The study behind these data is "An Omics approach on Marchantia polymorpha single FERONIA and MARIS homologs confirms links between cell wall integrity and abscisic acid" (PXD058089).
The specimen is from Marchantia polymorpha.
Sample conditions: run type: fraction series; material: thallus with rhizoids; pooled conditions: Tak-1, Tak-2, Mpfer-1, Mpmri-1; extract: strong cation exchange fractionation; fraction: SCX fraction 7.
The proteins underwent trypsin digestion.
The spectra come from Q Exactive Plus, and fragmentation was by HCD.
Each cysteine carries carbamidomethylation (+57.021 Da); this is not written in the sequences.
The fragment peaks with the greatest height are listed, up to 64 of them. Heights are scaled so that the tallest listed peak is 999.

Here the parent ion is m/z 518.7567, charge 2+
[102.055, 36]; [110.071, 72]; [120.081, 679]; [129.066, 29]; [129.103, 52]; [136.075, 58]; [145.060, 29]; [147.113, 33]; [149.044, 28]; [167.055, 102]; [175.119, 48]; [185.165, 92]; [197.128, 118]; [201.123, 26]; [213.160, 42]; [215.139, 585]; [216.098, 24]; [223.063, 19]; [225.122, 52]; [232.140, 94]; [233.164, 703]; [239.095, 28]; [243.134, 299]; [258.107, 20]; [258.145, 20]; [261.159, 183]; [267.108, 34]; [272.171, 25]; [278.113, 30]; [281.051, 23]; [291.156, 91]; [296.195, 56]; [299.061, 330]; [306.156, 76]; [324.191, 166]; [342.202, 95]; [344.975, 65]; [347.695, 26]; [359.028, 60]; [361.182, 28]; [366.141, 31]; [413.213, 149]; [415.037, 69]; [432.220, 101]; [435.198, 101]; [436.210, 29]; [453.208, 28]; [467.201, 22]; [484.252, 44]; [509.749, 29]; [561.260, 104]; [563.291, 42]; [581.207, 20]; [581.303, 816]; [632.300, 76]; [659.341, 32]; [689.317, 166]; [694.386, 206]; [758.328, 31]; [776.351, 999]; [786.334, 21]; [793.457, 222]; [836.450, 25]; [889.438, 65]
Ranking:
1. FLSGAEAEGR 99%
Elemental formula: C44H69N13O16
Calculated monoisotopic mass: 1035.4985 Da
Error: +0.3 ppm
Share of listed intensity explained: 43%
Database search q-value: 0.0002
Observed mass: 1035.499 Da
Order taken from the database: none
Assigned peaks: 102.055 [imm(E)]; 120.081 [imm(F)]; 129.066 [internal GA]; 145.060 [internal SG]; 175.119 [y1]; 201.123 [internal LS]; 216.098 [internal SGA]; 232.140 [y2]; 233.164 [a2]; 258.107 [internal GAE]; 258.145 [internal LSG]; 261.159 [b2]; 361.182 [y3]; 432.220 [y4]; 509.749 [prec-H2O^2]; 561.260 [y5]; 632.300 [y6]; 689.317 [y7]; 776.351 [y8]; 889.438 [y9]
Probable co-eluting peptide: EIVLPAHEK, charge 2, m/z 518.30; its peaks: 147.113 [y1]; 243.134 [b2]; 342.202 [b3]; 413.213 [y3]; 484.252 [y4]; 581.303 [y5]; 694.386 [y6]; 793.457 [y7]